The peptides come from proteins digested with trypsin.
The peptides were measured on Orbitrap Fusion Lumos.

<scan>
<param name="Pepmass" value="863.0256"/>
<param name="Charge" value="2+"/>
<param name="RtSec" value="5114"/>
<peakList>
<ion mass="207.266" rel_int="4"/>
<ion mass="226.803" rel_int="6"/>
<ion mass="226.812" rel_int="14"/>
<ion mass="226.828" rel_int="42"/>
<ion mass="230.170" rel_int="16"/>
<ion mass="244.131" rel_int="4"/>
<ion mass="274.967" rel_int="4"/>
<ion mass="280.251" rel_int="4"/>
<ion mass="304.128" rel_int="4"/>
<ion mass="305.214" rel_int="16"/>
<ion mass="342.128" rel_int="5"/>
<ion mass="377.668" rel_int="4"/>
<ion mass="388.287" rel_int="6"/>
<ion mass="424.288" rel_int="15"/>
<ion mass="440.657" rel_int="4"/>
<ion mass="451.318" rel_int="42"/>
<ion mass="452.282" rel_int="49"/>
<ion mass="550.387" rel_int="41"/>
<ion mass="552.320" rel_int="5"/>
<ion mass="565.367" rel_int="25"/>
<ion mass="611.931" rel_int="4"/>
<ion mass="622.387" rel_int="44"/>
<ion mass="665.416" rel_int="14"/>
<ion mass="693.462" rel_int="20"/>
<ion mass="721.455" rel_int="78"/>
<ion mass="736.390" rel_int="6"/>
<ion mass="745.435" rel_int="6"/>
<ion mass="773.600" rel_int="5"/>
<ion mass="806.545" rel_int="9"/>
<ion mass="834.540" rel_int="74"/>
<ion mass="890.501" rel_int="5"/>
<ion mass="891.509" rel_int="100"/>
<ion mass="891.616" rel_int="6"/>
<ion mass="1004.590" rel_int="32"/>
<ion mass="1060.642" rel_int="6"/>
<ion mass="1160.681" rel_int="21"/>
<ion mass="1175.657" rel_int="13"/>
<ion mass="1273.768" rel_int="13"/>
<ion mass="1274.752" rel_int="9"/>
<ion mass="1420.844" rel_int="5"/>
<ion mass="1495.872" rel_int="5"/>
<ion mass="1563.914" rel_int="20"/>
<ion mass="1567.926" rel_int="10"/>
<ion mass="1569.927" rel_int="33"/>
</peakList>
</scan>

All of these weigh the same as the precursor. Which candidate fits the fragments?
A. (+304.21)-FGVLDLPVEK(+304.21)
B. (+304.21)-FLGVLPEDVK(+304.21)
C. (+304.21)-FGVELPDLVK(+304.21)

The answer is B. The b and y ions that match come to 6 for A, 14 for B and 6 for C.

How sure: firm, 99%
Peak annotations:
m/z 305.214: intact tag
m/z 342.128: internal-PED
m/z 424.288: a1+
m/z 451.318: y1+
m/z 452.282: b1+
m/z 550.387: y2+
m/z 565.367: b2+
m/z 622.387: b3+
m/z 665.416: y3+
m/z 693.462: a4+
m/z 721.455: b4+
m/z 806.545: a5+
m/z 834.540: b5+
m/z 891.509: y5+
m/z 1004.590: y6+
m/z 1060.642: b7+
m/z 1160.681: y8+
m/z 1175.657: b8+
m/z 1273.768: y9+